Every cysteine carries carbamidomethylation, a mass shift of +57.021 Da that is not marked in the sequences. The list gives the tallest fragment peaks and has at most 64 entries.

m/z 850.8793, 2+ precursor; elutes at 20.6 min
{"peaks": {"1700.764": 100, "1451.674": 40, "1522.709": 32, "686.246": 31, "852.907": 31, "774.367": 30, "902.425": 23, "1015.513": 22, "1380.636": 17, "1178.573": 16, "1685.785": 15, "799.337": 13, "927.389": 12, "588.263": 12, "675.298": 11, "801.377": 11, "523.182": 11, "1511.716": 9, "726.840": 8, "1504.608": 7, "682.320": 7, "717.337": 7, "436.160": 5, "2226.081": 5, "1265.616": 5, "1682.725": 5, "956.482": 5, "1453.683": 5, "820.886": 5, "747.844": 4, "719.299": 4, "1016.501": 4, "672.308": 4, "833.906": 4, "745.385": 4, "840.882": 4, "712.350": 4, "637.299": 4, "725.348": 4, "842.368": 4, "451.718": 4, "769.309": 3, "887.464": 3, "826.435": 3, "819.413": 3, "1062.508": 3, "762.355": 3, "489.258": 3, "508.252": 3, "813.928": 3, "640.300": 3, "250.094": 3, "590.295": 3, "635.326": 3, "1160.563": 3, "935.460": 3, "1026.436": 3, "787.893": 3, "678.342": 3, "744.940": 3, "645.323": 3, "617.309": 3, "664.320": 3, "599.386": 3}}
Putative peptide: KADDSASVQLYSDAAC
Posterior probability: 99%
Modifications: only the fixed ones
Calculated mass: 1699.7359 Da
Precursor mass error: +4.8 ppm
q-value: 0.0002
Precursor neutral mass: 1699.744 Da
Peptide ends: one end was not made by the enzyme
Fragment assignments: b14 = 1451.67, b15 = 1522.71, y6 = 686.25, b8 = 774.37, b9 = 902.43, b10 = 1015.51, b13 = 1380.64, b11 = 1178.57, y7 = 799.34, y8 = 927.39, b6 = 588.26, b7 = 675.30, y5 = 523.18, b14-H2O^2 = 717.34, b12 = 1265.62, prec-NH3^2 = 842.37, b9^2 = 451.72, b10^2 = 508.25, b11-H2O = 1160.56

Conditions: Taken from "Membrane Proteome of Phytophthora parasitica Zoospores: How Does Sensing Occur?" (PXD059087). The sample derives from Phytophthora nicotianae. Sample details: material: zoospore flagella membrane fraction; time: zoospore stage; medium: V8 liquid medium, then 2% water agar for 7 days, zoospores released in water; extract: membrane-enriched (Mem-PER), SDS-PAGE gel band in-gel tryptic digest. Enzymatic digestion was performed using trypsin. MS/MS acquired on timsTOF Pro.